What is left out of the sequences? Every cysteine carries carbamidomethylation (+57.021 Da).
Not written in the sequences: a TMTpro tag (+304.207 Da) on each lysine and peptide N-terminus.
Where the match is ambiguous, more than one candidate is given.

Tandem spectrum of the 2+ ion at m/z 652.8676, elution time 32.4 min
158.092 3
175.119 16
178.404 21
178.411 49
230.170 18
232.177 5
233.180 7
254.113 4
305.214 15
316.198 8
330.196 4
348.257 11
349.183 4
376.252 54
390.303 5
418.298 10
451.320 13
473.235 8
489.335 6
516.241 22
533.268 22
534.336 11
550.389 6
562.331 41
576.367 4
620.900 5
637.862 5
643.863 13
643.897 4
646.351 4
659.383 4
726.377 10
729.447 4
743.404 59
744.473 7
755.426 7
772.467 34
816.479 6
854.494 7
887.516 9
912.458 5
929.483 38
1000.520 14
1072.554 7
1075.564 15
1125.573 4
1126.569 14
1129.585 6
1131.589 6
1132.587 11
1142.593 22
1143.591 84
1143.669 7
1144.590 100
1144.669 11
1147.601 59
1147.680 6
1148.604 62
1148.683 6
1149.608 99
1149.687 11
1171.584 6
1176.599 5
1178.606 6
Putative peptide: AWPLPSSSR
Confidence in the match: 0.99
PTMs: only the fixed ones
Calculated monoisotopic mass: 1303.7209 Da
Matched intensity: 33%
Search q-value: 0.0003
Organism: Homo sapiens
Observed mass: 1303.721 Da
Peak labels:
158.092 3 y1-NH3
175.119 16 y1
178.404 21 unassigned
178.411 49 unassigned
230.170 18 unassigned
232.177 5 unassigned
233.180 7 unassigned
254.113 4 unassigned
305.214 15 cleaved tag
316.198 8 unassigned
330.196 4 unassigned
348.257 11 a1
349.183 4 y3
376.252 54 b1
390.303 5 unassigned
418.298 10 unassigned
451.320 13 unassigned
473.235 8 unassigned
489.335 6 unassigned
516.241 22 y5-NH3
533.268 22 y5
534.336 11 a2
550.389 6 unassigned
562.331 41 b2
576.367 4 unassigned
620.900 5 unassigned
637.862 5 unassigned
643.863 13 p-H2O(2+)
643.897 4 unassigned
646.351 4 y6
659.383 4 b3
726.377 10 y7-NH3
729.447 4 unassigned
743.404 59 y7
744.473 7 a4
755.426 7 unassigned
772.467 34 b4
816.479 6 unassigned
854.494 7 unassigned
887.516 9 unassigned
912.458 5 y8-NH3
929.483 38 y8
1000.520 14 unassigned
1072.554 7 unassigned
1075.564 15 unassigned
1125.573 4 unassigned
1126.569 14 unassigned
1129.585 6 unassigned
1131.589 6 unassigned
1132.587 11 unassigned
1142.593 22 unassigned
1143.591 84 unassigned
1143.669 7 unassigned
1144.590 100 unassigned
1144.669 11 unassigned
1147.601 59 unassigned
1147.680 6 unassigned
1148.604 62 unassigned
1148.683 6 unassigned
1149.608 99 unassigned
1149.687 11 unassigned
1171.584 6 unassigned
1176.599 5 unassigned
1178.606 6 unassigned

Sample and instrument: The material is from Homo sapiens. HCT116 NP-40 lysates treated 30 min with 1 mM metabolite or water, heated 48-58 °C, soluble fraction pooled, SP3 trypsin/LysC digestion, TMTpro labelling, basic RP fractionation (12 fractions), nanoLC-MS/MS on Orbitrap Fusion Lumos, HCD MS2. Protease used: trypsin. Fragmentation: HCD; instrument: Orbitrap Fusion Lumos.